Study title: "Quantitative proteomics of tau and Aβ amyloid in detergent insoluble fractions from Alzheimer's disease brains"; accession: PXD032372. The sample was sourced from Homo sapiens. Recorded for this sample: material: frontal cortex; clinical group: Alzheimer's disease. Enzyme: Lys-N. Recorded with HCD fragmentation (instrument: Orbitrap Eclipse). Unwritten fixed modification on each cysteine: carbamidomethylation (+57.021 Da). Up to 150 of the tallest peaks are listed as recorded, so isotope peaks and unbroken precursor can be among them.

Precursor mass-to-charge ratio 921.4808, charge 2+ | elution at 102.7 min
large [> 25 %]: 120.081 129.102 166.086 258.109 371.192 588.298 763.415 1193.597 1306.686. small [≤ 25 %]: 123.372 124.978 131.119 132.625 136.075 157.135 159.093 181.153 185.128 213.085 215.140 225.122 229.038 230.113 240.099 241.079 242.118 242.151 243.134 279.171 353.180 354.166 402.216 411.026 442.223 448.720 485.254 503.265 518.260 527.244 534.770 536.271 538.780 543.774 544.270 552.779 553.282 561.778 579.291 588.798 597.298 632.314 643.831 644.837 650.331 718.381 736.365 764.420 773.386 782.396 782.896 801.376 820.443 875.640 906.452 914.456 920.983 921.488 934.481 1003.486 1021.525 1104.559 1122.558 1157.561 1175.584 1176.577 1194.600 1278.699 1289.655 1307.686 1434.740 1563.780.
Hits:
* KMAATFIGNSTAIQELF, fairly high, 90%
Chemical formula: C83H132N20O25S | Precursor error: +4.2 ppm | Backbone bonds with an ion: 13 of 16 | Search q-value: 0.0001 | Organism: Homo sapiens | Measured neutral mass: 1840.947 Da
Fragment assignments:
166.086: y1+
279.171: y2+
536.271: y4+
402.216: b4+
503.265: b5+
650.331: b6+
763.415: b7+
820.443: b8+
934.481: b9+
1021.525: b10+
1122.558: b11+
561.778: b11++
1193.597: b12+
597.298: b12++
1306.686: b13+
1434.740: b14+
1563.780: b15+
782.396: b15++
518.260: y4-H2O+
485.254: b5-H2O+
632.314: b6-H2O+
1104.559: b11-H2O+
552.779: b11-H2O++
1175.584: b12-H2O+
588.298: b12-H2O++
1289.655: b13-NH3+
644.837: b13-H2O++
773.386: b15-H2O++
157.135: int(AI-CO)
185.128: int(AI)
215.140: int(EL-CO)
225.122: int(EL-H2O)
230.113: int(QE-CO)
240.099: int(QE-H2O)
242.151: int(IQ)
243.134: int(EL)
258.109: int(QE)
353.180: int(IQE-H2O)
371.192: int(IQE)
120.081: imm F
553.282: b11-H2O++ M+1
588.798: b12-H2O++ M+1
764.420: b7+ M+1
782.896: b15++ M+1
1194.600: b12+ M+1
1307.686: b13+ M+1